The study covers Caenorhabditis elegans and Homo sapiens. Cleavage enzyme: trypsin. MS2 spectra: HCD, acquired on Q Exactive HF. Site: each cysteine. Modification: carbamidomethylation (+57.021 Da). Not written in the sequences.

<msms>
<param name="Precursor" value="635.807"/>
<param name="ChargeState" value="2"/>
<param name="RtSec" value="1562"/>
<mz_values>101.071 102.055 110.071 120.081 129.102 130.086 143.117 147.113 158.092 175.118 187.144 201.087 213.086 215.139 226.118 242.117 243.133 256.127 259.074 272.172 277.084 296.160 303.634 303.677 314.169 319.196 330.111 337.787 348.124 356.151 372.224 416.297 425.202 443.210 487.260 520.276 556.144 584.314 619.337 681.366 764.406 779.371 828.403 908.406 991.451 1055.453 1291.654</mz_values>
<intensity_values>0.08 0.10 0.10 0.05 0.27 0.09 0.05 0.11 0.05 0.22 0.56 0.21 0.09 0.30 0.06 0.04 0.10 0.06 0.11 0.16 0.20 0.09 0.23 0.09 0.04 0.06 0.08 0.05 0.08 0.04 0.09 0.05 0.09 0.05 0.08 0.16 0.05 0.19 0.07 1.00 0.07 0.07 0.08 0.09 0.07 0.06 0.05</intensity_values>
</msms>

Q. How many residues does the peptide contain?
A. 11 residues.

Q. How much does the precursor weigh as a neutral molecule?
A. The m/z less the proton mass (1.00728), all multiplied by 2, is 1269.599 Da.

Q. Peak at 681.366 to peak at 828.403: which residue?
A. Gap of 147.037 observed, consistent with residue mass 147.035 for methionine (M) with oxidation.

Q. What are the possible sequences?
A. ELAEM[+15.9949]PPPQSR
Match probability: 99%

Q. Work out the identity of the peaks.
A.
101.07	Imm-Q
102.06	a(1)
158.09	y(1)-NH3
175.12	y(1)
201.09	int AE
215.14	a(2)
226.12	int PQ
243.13	b(2)
259.07	int EM[+15.9949]-H2O
277.08	int EM[+15.9949]
296.16	b(3)-H2O
314.17	b(3)
330.11	int AEM[+15.9949]-H2O
348.12	int AEM[+15.9949]
425.20	b(4)-H2O
443.21	b(4)
487.26	y(4)
584.31	y(5)
681.37	y(6)
764.41	y(7)-CH4SO
828.40	y(7)
991.45	b(9)-H2O

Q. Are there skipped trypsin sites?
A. No.

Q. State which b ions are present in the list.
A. b2, b3 and b4.

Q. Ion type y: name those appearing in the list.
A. y1, y4, y5, y6 and y7.